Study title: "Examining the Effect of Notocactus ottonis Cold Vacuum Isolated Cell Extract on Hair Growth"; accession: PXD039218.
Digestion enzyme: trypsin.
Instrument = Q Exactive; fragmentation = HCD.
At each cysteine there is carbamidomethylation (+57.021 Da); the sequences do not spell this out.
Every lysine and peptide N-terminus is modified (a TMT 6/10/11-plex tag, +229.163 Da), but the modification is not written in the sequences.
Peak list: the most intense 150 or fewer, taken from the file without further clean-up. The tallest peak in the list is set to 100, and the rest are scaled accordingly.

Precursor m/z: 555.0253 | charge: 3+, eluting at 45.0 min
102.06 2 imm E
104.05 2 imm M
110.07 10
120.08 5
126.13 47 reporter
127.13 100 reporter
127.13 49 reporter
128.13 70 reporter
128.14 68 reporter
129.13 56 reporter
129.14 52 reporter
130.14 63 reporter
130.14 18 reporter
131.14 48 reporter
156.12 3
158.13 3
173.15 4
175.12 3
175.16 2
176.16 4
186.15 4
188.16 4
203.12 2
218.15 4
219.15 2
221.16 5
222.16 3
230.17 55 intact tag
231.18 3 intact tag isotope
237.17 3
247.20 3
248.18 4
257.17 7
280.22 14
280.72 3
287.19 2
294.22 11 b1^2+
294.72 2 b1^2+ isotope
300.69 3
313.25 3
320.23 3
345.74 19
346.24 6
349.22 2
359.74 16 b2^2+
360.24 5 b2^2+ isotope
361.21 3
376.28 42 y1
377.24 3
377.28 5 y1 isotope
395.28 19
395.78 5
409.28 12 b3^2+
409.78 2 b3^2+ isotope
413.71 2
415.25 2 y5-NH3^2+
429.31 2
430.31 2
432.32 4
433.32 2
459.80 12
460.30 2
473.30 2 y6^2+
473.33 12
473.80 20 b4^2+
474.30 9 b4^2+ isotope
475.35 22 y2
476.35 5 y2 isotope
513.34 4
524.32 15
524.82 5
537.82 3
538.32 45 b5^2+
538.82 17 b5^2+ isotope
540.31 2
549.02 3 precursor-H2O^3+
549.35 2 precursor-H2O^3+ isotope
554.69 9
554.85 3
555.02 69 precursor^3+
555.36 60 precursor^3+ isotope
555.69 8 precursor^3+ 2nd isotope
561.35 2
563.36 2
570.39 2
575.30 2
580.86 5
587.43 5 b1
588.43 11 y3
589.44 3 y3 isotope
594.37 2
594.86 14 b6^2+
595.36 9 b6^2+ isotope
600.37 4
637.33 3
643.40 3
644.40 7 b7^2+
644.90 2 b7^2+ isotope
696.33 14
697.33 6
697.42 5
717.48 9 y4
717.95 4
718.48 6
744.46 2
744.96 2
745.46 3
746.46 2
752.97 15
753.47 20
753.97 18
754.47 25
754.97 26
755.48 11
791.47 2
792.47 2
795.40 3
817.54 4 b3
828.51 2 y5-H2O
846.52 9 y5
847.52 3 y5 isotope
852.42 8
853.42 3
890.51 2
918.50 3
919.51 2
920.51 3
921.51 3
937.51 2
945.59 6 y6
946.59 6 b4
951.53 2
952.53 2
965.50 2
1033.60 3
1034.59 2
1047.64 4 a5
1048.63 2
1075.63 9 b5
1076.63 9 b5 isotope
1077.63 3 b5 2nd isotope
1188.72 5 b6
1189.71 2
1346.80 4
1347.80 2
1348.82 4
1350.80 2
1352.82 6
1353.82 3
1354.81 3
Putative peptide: KMVEEIVK
ID confidence: 0.99
Modifications: only the fixed ones | Precursor mass error: +10.9 ppm | Intensity explained: 69%